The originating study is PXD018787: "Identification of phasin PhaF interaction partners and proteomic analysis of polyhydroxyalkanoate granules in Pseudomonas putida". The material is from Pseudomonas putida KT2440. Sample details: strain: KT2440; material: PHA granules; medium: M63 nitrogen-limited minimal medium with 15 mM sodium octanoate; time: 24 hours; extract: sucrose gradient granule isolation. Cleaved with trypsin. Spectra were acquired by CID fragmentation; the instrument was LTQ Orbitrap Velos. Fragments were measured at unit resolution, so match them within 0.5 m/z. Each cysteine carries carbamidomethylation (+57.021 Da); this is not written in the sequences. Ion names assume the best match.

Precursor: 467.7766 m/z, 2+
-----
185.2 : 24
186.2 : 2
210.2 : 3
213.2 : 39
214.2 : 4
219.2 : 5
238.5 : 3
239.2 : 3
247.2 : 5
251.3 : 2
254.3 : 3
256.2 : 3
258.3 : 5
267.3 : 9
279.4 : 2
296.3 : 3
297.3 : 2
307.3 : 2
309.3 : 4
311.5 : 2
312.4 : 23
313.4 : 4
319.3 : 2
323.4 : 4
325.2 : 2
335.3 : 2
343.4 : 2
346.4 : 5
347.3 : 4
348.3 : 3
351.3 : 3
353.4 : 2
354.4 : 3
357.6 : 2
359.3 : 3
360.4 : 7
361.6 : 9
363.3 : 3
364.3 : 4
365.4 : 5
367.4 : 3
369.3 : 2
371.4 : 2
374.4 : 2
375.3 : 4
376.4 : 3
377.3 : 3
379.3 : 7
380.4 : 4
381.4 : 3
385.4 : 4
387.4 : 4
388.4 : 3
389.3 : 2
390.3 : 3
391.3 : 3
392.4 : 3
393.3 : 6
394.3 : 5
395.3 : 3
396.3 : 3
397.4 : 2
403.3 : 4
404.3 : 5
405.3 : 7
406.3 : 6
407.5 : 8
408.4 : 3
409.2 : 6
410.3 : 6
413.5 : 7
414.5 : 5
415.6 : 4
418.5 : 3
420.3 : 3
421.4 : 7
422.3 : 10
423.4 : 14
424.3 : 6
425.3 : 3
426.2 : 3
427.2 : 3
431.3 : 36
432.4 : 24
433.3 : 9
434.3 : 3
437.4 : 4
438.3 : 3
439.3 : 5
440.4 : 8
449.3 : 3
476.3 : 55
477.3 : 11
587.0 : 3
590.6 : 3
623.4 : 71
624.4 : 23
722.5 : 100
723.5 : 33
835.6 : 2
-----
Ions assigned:
* 379.3 = y3
* 476.3 = y4
* 623.4 = y5
* 722.5 = y6
* 835.6 = y7
* 213.2 = b2
* 185.2 = a2
* 312.4 = b3 or y5(2+)
* 477.3 = y4 M+1
* 624.4 = y5 M+1
* 723.5 = y6 M+1
Candidates:
1. VLVFPFGR - 95%
Molecular formula: C47H71N11O9
Theoretical neutral mass: 933.5436 Da
Error: -5.3 ppm
Cleavages seen: 5 of 7
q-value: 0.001
Source protein: Acyl-coenzyme A dehydrogenase (fadE, Q88LN6)
Organism: Pseudomonas putida